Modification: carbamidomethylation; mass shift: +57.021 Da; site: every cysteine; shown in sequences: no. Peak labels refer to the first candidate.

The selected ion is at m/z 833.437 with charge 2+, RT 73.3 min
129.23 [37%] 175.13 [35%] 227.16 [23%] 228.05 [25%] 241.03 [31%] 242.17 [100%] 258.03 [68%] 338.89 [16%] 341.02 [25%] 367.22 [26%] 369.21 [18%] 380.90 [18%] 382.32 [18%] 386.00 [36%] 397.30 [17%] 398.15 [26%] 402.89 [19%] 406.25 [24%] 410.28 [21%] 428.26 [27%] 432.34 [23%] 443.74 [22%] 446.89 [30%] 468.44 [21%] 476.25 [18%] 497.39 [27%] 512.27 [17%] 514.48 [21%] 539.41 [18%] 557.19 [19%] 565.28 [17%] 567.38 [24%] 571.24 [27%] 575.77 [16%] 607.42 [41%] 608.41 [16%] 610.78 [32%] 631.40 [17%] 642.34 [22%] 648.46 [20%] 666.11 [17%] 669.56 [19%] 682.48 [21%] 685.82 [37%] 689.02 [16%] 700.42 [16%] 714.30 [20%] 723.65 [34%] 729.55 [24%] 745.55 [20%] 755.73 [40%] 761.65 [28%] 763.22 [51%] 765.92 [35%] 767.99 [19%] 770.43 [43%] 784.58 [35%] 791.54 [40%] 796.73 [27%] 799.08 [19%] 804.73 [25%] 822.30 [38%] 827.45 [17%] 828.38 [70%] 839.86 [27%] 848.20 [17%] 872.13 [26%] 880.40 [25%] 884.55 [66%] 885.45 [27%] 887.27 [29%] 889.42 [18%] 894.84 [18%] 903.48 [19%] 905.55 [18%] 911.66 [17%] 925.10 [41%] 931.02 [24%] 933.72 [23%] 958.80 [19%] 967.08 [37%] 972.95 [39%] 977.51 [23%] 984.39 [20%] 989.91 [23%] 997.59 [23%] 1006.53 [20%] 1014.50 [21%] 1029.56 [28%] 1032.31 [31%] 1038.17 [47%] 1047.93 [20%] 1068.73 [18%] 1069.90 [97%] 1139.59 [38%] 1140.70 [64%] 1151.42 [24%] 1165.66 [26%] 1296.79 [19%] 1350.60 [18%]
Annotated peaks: 175.13 [y1], 242.17 [b2], 410.28 [b4-H2O], 428.26 [b4], 607.42 [y5], 608.41 [y5 iso1], 648.46 [y13++], 770.43 [y6], 827.45 [y7], 884.55 [y8], 885.45 [y8 iso1], 997.59 [y9], 1068.73 [y10], 1139.59 [y11]
Candidates, best first:
1. IQEGVAALGGYGEVFR (prob. 0.99)
Formula: C75H116N20O23; Theoretical neutral mass: 1664.8522 Da; Explained intensity: 17%; Cleavages seen: 11 of 15; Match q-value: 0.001; Observed mass: 1664.859 Da

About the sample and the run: Species: Methylorubrum extorquens PA1. For digestion, trypsin was used. For these measurements the instrument was Orbitrap Fusion and fragmentation was done by HCD. Fragment tolerance: 0.5 m/z.